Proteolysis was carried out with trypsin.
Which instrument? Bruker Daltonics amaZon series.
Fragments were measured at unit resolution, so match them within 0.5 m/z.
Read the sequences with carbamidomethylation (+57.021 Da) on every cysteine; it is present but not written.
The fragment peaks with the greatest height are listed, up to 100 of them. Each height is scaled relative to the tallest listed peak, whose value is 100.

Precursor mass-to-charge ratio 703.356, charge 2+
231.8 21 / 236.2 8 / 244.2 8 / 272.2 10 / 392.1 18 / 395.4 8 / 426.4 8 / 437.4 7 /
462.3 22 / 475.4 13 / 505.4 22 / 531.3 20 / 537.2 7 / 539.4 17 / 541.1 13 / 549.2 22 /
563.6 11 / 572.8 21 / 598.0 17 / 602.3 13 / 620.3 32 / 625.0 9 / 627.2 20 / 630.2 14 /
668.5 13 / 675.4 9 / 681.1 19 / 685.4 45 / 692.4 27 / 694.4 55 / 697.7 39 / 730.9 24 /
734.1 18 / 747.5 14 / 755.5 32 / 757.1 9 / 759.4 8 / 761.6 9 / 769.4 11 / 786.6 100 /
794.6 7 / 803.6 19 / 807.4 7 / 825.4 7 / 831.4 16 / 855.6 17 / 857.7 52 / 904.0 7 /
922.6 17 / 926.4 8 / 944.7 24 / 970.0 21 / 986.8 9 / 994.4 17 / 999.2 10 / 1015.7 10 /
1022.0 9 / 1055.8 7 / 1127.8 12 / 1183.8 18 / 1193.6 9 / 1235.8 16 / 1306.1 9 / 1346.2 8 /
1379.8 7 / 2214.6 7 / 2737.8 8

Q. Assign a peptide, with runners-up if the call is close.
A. DFAGASAPLALCGR
P(correct): 99%

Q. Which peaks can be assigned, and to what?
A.
y7: 786.6
precursor-H2O 2+: 694.4
y8: 857.7
b7: 620.3
y9: 944.7
y4: 505.4
b5: 462.3
b6: 549.2
b6-H2O: 531.3
y3: 392.1
b7-H2O: 602.3
y7-NH3: 769.4
y12-H2O 2+: 563.6
y10: 1015.7
y11 2+: 537.2
y11-NH3: 1055.8

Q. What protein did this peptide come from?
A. Menaquinone reductase, molybdopterin-binding-like subunit (qrcB, A0A975B4B5), residues 341 to 354.

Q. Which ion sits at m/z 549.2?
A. The m/z 549.2 peak is b6, meaning the first 6 residues (DFAGAS), charge 1+.